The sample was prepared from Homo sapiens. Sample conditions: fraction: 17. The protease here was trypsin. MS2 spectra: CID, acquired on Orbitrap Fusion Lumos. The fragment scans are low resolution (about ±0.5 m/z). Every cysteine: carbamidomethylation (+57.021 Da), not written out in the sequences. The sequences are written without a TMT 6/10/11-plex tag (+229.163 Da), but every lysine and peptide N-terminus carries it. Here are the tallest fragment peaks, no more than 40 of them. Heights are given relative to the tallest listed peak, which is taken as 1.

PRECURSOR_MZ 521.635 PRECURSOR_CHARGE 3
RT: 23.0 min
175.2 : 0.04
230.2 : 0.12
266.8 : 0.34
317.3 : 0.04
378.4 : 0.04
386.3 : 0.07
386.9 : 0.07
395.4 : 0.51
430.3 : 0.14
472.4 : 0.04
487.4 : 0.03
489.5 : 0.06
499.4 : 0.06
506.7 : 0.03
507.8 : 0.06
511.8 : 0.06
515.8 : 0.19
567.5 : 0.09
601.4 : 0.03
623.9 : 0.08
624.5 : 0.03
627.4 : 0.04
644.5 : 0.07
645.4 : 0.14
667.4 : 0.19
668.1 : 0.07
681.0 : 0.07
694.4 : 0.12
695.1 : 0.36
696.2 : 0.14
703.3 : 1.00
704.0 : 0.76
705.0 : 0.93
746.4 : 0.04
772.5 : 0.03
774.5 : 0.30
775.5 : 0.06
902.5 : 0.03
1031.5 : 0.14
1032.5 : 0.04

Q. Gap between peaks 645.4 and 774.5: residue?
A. Taking the difference yields 129.1, in agreement with glutamate (E), residue mass 129.0.

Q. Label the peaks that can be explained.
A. y1 at 175.2, y2 2+ at 266.8, y4 2+ at 395.4, y7 2+ at 567.5, y8 2+ at 623.9, b1 at 317.3, b2 at 430.3, b4 at 645.4, b5 at 774.5, b6 at 902.5, b7 at 1031.5, b8 2+ at 695.1, y3-NH3 at 644.5, y4-NH3 at 772.5, y4-H2O 2+ at 386.3, b3-H2O at 499.4, b4-H2O at 627.4, a3 at 489.5, precursor-H2O 3+ at 515.8, b5 M+1 at 775.5, b7 M+1 at 1032.5

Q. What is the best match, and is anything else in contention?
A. SISQEQEKR, firm

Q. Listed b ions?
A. b1, b2, b4, b5, b6, b7 and b8.

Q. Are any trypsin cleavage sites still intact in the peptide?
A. n = 1; after K8.